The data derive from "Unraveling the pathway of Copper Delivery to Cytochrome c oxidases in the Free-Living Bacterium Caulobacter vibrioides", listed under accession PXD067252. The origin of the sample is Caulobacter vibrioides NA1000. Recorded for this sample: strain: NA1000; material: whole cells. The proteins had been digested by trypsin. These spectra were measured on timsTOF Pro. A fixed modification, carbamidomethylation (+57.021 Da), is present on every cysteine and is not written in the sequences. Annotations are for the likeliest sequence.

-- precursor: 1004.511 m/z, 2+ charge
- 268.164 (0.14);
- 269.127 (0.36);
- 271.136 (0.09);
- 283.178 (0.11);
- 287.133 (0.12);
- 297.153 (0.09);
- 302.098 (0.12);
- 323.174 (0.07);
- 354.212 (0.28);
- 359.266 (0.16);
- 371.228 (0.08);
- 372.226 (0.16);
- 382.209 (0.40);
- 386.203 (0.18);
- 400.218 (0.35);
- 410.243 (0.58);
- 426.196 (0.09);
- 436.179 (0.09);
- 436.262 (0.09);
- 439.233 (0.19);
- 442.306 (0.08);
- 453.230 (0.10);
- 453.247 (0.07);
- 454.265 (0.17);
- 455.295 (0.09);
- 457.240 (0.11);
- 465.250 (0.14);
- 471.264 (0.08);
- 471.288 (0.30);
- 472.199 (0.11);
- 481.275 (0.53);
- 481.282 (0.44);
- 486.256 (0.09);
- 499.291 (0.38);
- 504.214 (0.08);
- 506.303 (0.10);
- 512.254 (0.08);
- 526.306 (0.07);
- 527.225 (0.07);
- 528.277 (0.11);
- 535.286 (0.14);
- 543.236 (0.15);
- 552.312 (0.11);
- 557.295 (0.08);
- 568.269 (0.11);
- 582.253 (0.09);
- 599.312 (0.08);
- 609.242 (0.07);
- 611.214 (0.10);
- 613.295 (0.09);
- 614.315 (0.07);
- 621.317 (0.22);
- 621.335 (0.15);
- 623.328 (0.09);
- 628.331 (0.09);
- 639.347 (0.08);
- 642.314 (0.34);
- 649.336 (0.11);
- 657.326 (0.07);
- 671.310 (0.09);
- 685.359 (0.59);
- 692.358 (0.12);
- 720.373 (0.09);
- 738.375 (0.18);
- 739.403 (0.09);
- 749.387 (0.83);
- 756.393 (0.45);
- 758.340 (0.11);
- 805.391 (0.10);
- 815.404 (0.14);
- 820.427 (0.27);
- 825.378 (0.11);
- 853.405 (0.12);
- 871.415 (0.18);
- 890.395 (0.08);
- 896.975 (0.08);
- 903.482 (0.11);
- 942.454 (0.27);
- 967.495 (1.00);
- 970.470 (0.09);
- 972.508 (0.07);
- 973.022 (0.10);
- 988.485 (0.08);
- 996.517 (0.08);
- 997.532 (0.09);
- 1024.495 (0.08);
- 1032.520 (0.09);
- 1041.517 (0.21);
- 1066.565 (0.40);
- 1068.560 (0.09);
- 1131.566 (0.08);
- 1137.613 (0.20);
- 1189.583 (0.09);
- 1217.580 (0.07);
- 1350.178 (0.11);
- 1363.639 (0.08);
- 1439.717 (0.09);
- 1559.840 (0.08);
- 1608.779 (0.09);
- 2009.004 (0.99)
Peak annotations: 359.27: y3; 506.30: y4; 621.34: y5; 692.36: y6; 749.39: y7; 820.43: y8; 967.50: y9; 1066.57: y10; 1137.61: y11; 1608.78: y16; 287.13: b4; 400.22: b5; 499.29: b6; 685.36: b8; 756.39: b9; 871.42: b10; 942.45: b11; 1041.52: b12; 442.31: y4-CH4SO; 269.13: b4-H2O; 382.21: b5-H2O; 481.28: b6-H2O; 552.31: b7-H2O; 738.38: b9-H2O; 853.41: b10-H2O; 372.23: a5; 972.51: prec-CH4SO++; 302.10: int. DAD; 371.23: int. ASIV
Call: AGASIVADADAVFAGADM(+15.99)IVK
Probability: 99%
Backbone bonds with an ion: 14 of 20
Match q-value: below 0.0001
Species: Caulobacter vibrioides
Neutral mass: 2007.007 Da
Stretches of unproven order: A1-S4, A7-D8, I19-K21